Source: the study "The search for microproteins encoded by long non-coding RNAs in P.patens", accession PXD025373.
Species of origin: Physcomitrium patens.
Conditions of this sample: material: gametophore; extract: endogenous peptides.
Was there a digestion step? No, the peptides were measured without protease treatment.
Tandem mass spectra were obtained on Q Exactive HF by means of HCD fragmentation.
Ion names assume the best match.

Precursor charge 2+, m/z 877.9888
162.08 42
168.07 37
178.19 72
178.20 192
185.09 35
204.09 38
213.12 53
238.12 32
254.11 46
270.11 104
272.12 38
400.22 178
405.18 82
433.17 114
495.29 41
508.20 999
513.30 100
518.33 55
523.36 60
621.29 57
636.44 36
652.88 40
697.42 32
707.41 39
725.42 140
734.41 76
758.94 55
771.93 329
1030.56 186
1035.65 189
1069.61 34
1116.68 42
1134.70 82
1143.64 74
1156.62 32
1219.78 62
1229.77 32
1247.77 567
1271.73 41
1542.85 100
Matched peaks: 185.09 -> internal PS; 213.12 -> b2; 254.11 -> internal PSS-H2O; 270.11 -> internal PGD; 272.12 -> internal PSS; 400.22 -> internal PSSK; 433.17 -> internal PGDY; 508.20 -> y5; 513.30 -> internal PSSKL; 523.36 -> internal PLKAI; 621.29 -> y6; 697.42 -> a7; 707.41 -> b7-H2O; 725.42 -> b7; 758.94 -> b15++; 771.93 -> y15++; 1030.56 -> y10; 1116.68 -> b11-H2O; 1134.70 -> b11; 1143.64 -> y11; 1219.78 -> a12; 1247.77 -> b12; 1271.73 -> y12; 1542.85 -> y15
Likeliest peptide: [Acetyl]-AVPSSKLPLKAIPGDYG [high, 90%]
Modifications: acetylation on the N-terminus
Formula: C81H131N19O24
Calculated monoisotopic mass: 1753.9614 Da
Precursor mass error: +0.9 ppm
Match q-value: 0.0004
Observed mass: 1753.963 Da